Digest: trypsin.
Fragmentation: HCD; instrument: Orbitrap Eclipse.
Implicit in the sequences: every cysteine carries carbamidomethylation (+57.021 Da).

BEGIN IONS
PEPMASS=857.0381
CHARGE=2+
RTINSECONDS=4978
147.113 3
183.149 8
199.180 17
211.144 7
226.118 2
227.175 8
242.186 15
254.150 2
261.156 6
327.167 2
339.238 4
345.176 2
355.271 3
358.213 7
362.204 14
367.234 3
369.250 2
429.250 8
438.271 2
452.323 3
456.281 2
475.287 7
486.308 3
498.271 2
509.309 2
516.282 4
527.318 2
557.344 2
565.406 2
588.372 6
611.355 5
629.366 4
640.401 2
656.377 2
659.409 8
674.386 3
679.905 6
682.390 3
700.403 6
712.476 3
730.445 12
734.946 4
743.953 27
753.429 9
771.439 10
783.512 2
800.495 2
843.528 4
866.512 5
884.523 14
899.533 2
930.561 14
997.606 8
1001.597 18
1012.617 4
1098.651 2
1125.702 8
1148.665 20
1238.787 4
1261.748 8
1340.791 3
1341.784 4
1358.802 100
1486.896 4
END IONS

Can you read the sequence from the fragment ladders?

For precursor m/z 857.0381 and charge 2+: neutral mass 1712.062 Da.

For the y series, read from the C-terminus and start from water plus a proton (19.018):
y1 147.113: +128.095 = K
y2 261.156: +114.043 = N
y3 362.204: +101.048 = T
y4 475.287: +113.083 = L/I
y5 588.372: +113.085 = L/I
y6 659.409: +71.037 = A
y7 730.445: +71.036 = A
y8 843.528: +113.083 = L/I
y9 930.561: +87.033 = S
y10 1001.597: +71.036 = A
y11 1148.665: +147.068 = F
y12 1261.748: +113.083 = L/I
y13 1358.802: +97.054 = P
y14 1486.896: +128.094 = K
Between the last y ion and the whole peptide (MH+): 226.17 = perhaps L/I + L/I

b ladder (N-terminus first), start = proton (1.007):
b2 227.175: +226.168 = perhaps L/I + L/I
b3 355.271: +128.096 = K
b4 452.323: +97.052 = P
b5 565.406: +113.083 = L/I
b6 712.476: +147.070 = F
b7 783.512: +71.036 = A
b(n) 1125.702: +342.190 = perhaps R + W (order unknown)
b(n) 1238.787: +113.085 = L/I

Combined: [gap 226.168]KPLFASLAALLTNK. These steps give only the mass of each gap. Each L may be isoleucine.

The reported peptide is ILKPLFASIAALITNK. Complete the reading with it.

- IL: calculated 226.168, observed 226.168
Total: 1712.060 Da calculated, 1712.062 Da from the precursor.

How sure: 0.99
Identified fragments:
- 147.113: y1+
- 261.156: y2+
- 362.204: y3+
- 475.287: y4+
- 588.372: y5+
- 659.409: y6+
- 730.445: y7+
- 843.528: y8+
- 930.561: y9+
- 1001.597: y10+
- 1148.665: y11+
- 1261.748: y12+
- 1358.802: y13+
- 679.905: y13++
- 1486.896: y14+
- 743.953: y14++
- 800.495: y15++
- 227.175: b2+
- 355.271: b3+
- 452.323: b4+
- 565.406: b5+
- 712.476: b6+
- 783.512: b7+
- 1125.702: b11+
- 1238.787: b12+
- 345.176: y3-NH3+
- 1340.791: y13-H2O+
- 1341.784: y13-NH3+
- 734.946: y14-H2O++
- 199.180: a2+
- 183.149: internal PL-CO
- 211.144: internal PL
- 242.186: internal LK
- 339.238: internal LKP
- 358.213: internal PLF
- 369.250: internal IAAL
- 429.250: internal PLFA
- 486.308: internal KPLF
- 516.282: internal PLFAS
- 629.366: internal PLFASI